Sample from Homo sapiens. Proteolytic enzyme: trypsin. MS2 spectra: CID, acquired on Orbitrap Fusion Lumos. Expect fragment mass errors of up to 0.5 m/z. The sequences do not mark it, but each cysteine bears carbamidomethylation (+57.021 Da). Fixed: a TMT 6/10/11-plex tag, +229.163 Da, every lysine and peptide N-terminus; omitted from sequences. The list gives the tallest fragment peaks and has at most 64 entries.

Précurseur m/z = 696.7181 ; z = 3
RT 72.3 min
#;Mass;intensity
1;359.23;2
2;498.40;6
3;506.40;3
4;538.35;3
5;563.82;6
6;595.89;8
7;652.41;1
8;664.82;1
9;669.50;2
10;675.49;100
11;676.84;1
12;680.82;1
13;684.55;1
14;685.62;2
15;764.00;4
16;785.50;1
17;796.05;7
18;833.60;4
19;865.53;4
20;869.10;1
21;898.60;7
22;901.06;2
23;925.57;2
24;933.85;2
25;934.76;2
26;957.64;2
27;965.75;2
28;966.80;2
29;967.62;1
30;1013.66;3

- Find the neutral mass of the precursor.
  Take the m/z, subtract 1.00728, multiply what remains by 3, and you get 2087.132 Da.

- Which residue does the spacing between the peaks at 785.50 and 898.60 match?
  That is a gap of 113.10, so it matches leucine or isoleucine (L/I) (residue mass 113.08).

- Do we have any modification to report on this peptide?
  Yes; oxidation on M3.

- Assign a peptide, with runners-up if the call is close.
  EPM(ox)KDDITGEPLIR, probability 99%

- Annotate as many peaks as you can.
  359.23 b1, 498.40 y4, 538.35 b5++, 595.89 b6++, 785.50 y7, 796.05 b10++, 865.53 y13++, 898.60 y8, 1013.66 y9